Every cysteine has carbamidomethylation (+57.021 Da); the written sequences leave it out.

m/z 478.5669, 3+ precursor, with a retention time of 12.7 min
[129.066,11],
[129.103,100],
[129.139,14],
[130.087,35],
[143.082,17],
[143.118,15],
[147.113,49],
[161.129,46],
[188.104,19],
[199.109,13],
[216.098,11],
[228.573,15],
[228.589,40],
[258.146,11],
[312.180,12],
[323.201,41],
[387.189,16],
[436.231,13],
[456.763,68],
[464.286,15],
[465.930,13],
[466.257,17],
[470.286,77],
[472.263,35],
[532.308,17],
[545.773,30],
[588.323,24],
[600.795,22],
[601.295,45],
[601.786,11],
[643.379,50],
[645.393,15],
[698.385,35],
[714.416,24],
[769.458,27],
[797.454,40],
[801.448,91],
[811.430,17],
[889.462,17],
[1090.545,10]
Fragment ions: y1 at 147.113, y4 at 532.308, y5 at 645.393, y5^2 at 323.201, y7 at 889.462, y9 at 1090.545, y9^2 at 545.773, b2 at 216.098, y1-H2O at 129.103, y1-NH3 at 130.087, y2-H2O at 258.146, y3-NH3 at 387.189, y7-H2O^2 at 436.231, y10-H2O^2 at 600.795, y10-NH3^2 at 601.295, a2 at 188.104
Possible peptides:
* NTQSNEDLKQEK	0.99
Chemical formula: C57H96N18O25
Mass error: -0.4 ppm
Backbone bonds with an ion: 6 of 11
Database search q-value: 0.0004
Measured neutral mass: 1432.679 Da
Stretches of unproven order: N1-T2, S4-N5, E6-D7, K9-E11

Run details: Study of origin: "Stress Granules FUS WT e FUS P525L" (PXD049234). Sample species: Homo sapiens. Sample conditions: material: stress granule immunoprecipitate; genotype: FUS P525L; treatment: anti-GFP pull-down (GFP-G3BP1); stress: sodium arsenite 0.5 mM. The digestion used trypsin. Fragmentation by HCD; spectra measured on Orbitrap Exploris 480.